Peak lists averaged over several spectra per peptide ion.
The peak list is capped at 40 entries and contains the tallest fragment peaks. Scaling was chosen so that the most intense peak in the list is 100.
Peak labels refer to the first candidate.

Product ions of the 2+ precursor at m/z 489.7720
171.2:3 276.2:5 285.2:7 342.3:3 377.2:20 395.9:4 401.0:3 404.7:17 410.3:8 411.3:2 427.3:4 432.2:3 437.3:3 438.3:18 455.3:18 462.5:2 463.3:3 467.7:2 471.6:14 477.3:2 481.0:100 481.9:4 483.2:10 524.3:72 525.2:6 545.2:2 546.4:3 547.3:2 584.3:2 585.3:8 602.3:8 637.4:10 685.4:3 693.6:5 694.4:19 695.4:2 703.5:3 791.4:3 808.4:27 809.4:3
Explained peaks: {"y(2) +TR": 276.2, "y(3) +T": 377.2, "y(4) +F": 524.3, "y(5) +L": 637.4, "y(6) +G": 694.4, "y(7) +N": 808.4, "y(7)++": 404.7, "b(2) +GL": 171.2, "b(3) +N": 285.2, "b(4) +G": 342.3, "b(5) +L": 455.3, "b(6) +F": 602.3, "b(7) +T": 703.5, "y(7)-NH3": 791.4, "b(5)-H2O": 437.3, "b(5)-NH3": 438.3, "b(6)-H2O": 584.3, "b(6)-NH3": 585.3, "b(7)-H2O": 685.4, "a(5)": 427.3, "prec-H2O++": 481.0, "y(4) isotope": 525.2, "y(6) isotope": 695.4, "y(7) isotope": 809.4}
First choice: GLNGLFTTR (0.99)
Modifications: none
Chemical formula: C43H71N13O13
Theoretical neutral mass: 977.5294 Da
Intensity explained: 84%
Backbone bonds with an ion: 6 of 8
Protein match: C-22 sterol desaturase ERG5 (erg5, O13820)
Location: 147-155
Order not shown by the fragments: G1-L2, T8-R9

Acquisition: Origin (species): Schizosaccharomyces pombe. Method used for fragmentation: CID. Fragments were measured at unit resolution, so match them within 0.5 m/z.